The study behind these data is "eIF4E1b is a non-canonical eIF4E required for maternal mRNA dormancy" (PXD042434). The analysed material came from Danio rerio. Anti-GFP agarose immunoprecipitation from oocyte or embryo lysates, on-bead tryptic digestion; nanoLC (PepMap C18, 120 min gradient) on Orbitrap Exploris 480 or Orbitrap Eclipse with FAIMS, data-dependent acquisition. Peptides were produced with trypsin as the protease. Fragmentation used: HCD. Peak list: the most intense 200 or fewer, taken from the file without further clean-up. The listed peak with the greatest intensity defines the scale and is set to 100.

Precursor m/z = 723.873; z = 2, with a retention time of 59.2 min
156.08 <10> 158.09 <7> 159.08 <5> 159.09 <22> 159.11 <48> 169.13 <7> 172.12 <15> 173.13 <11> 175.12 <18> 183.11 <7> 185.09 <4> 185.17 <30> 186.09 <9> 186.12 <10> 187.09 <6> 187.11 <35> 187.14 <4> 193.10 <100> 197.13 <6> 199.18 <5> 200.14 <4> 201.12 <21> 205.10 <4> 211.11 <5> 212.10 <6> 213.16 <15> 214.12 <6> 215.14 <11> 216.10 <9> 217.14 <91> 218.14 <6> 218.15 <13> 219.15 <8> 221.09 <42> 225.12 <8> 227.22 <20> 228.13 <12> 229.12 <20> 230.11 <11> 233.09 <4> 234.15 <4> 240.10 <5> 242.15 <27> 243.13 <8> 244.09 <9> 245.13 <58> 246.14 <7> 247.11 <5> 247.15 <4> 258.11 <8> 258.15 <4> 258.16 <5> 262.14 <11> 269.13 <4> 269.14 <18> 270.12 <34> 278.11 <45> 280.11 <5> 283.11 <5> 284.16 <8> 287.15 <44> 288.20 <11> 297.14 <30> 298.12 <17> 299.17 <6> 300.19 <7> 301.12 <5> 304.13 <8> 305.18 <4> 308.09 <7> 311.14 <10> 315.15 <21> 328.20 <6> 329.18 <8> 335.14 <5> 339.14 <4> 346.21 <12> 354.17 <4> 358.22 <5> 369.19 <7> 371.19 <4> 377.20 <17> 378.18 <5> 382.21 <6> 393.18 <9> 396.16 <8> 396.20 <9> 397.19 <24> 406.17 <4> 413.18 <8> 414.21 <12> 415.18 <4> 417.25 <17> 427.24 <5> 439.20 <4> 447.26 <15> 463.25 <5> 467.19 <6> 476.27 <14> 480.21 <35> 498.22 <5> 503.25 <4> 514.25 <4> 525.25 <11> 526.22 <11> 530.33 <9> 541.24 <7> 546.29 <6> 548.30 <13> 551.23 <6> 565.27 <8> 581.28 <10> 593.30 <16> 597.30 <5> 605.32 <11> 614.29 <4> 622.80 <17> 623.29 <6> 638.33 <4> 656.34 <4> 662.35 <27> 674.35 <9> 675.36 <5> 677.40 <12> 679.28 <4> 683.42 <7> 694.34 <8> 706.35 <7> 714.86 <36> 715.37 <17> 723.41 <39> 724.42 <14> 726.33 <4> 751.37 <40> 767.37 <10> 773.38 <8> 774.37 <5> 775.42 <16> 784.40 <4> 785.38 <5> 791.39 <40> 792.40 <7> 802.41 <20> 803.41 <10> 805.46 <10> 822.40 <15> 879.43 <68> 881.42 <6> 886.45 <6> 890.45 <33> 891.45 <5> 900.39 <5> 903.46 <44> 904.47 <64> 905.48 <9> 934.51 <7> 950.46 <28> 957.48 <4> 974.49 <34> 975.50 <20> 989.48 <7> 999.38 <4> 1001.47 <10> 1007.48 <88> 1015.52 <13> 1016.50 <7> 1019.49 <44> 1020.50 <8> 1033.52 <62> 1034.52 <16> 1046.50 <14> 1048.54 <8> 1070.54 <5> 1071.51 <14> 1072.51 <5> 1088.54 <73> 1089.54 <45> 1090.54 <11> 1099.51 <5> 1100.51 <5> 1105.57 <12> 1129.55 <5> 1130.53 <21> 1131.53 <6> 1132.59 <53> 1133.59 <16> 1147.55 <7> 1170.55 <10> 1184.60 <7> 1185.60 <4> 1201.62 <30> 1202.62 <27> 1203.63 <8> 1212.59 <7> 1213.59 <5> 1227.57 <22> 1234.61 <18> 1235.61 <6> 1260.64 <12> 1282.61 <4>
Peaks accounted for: 218.15 = y2, 346.21 = y3, 447.26 = y4, 548.30 = y5, 662.35 = y6, 791.39 = y7, 396.20 = y7++, 904.47 = y8, 1033.52 = y9, 1132.59 = y10, 315.15 = b2, 414.21 = b3, 656.34 = b5, 785.38 = b6, 200.14 = y2-H2O, 201.12 = y2-NH3, 328.20 = y3-H2O, 329.18 = y3-NH3, 773.38 = y7-H2O, 774.37 = y7-NH3, 297.14 = b2-H2O, 298.12 = b2-NH3, 397.19 = b3-NH3, 525.25 = b4-H2O, 638.33 = b5-H2O, 767.37 = b6-H2O, 881.42 = b7-H2O, 1282.61 = b11-H2O, 287.15 = a2, 714.86 = p-H2O++, 159.09 = Imm-W, 715.37 = p-H2O++ isotope, 792.40 = y7 isotope, 1034.52 = y9 isotope, 1133.59 = y10 isotope
Plausible peptides:
1. QWVELENTTQAK, high
Theoretical neutral mass: 1445.7151 Da
Measured neutral mass: 1445.731 Da
Order not shown by the fragments: Q1-W2, A11-K12